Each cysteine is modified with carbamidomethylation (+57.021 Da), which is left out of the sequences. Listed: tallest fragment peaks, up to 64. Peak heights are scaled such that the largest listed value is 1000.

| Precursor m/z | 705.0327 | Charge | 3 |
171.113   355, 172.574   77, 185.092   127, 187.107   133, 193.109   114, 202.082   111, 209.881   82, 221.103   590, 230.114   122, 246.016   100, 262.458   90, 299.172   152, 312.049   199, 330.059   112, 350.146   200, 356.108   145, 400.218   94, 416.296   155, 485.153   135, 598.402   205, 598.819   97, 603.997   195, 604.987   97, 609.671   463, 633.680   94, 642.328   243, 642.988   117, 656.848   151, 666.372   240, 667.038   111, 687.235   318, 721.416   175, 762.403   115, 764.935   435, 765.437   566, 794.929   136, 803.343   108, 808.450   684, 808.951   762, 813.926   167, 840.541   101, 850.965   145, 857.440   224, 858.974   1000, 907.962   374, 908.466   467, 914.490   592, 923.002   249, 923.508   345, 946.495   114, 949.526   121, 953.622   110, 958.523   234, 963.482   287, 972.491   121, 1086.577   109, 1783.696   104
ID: VAQTSSCNTLLNKLS[Phospho]IRK
Probability: 99%
Mods: phosphorylation on S15 | Calculated mass: 2112.0762 Da | Precursor mass error: +0.0 ppm
Labelled peaks:
171.113: b_2
299.172: b_3
400.218: b_4
416.296: y_3
598.402: y_5-H3PO4
721.416: y_12-H3PO4++
764.935: y_13-H3PO4++
765.437: y_13-H3PO4++ iso1
808.450: y_14-H3PO4++
808.951: y_14-H3PO4++ iso1
813.926: y_13++
840.541: y_7-H3PO4
857.440: y_14++
858.974: y_15-H3PO4++
907.962: y_15++
908.466: y_15++ iso1
923.002: y_16-H3PO4++
923.508: y_16-H3PO4++ iso1
953.622: y_8-H3PO4
958.523: y_17-H3PO4++
963.482: y_16-NH3++

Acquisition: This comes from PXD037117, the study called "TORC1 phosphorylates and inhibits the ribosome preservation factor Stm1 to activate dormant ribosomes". Species in the dataset: Saccharomyces cerevisiae and Homo sapiens. Sample details: extract: phosphopeptides (Fe(III)-IMAC enrichment). Measurements were performed with Orbitrap Fusion Lumos as the instrument.